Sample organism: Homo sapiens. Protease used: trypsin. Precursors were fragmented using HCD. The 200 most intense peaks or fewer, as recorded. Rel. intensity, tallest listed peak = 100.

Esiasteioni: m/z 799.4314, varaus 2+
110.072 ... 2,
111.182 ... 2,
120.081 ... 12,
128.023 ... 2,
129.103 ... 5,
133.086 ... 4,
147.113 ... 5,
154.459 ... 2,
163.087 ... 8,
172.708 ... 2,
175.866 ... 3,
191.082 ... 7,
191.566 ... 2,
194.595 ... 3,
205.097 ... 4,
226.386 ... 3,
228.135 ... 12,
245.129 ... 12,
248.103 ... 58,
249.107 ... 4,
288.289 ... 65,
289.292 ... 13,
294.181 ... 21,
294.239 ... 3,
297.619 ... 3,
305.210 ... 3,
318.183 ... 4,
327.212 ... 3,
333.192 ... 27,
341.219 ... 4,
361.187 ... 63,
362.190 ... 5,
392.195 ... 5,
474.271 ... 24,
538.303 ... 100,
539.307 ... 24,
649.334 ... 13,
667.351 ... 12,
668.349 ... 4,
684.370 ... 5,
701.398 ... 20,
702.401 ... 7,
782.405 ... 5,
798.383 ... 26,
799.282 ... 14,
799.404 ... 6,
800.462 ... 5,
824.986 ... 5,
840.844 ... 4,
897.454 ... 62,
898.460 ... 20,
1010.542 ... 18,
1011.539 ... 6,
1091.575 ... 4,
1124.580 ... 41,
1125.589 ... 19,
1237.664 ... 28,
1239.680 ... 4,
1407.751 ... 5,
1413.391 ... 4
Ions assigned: 147.113 (y1 +K), 294.181 (y2 +F), 538.303 (y4 +PF), 667.351 (y5 +E), 897.454 (y7 +VM), 1010.542 (y8 +I), 1124.580 (y9 +N), 1237.664 (y10 +L), 191.082 (b1 +[+43.0058]-F), 248.103 (b2 +G), 361.187 (b3 +L), 474.271 (b4 +L), 701.398 (b6 +NI), 129.103 (y1-H2O), 649.334 (y5-H2O), 684.370 (b6-NH3), 163.087 (a1), 333.192 (a3), 228.135 (int. LN), 245.129 (int. PF), 341.219 (int. LLN), 392.195 (int. PFF), 120.081 (imm(F)), 249.107 (b2 isotope), 362.190 (b3 isotope), 539.307 (y4 isotope), 668.349 (y5 isotope), 702.401 (b6 isotope), 898.460 (y7 isotope), 1011.539 (y8 isotope), 1125.589 (y9 isotope)
Suggested sequence: [+43.0058]-FGLLNIVMEPFFK (prob. 99%)
PTMs: carbamylation on the N-terminus | Matched intensity: 76% | Bonds covered: 10 of 12 | From protein: Dihydroxyacetone phosphate acyltransferase (GNPAT, O15228) | Taxon: Homo sapiens | Neutral mass: 1596.848 Da